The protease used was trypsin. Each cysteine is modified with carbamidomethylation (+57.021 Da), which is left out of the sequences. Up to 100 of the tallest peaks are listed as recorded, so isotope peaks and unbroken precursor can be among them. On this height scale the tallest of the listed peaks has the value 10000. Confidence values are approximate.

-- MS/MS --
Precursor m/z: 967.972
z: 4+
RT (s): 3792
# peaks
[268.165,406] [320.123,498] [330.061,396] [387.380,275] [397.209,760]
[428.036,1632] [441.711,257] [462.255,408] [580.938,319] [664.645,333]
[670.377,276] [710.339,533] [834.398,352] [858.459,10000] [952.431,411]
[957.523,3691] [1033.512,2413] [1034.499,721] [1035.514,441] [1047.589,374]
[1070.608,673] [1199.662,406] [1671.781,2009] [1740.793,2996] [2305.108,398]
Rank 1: RLGFEQNSMTYGTYASYNTVISDAELVPVAESVEK (low)
Observed mass: 3867.859 Da
What each peak is: 268.17 int(PVA); 397.21 int(PVAE); 462.26 y4; 858.46 y8; 957.52 y9; 1070.61 y10; 1199.66 y11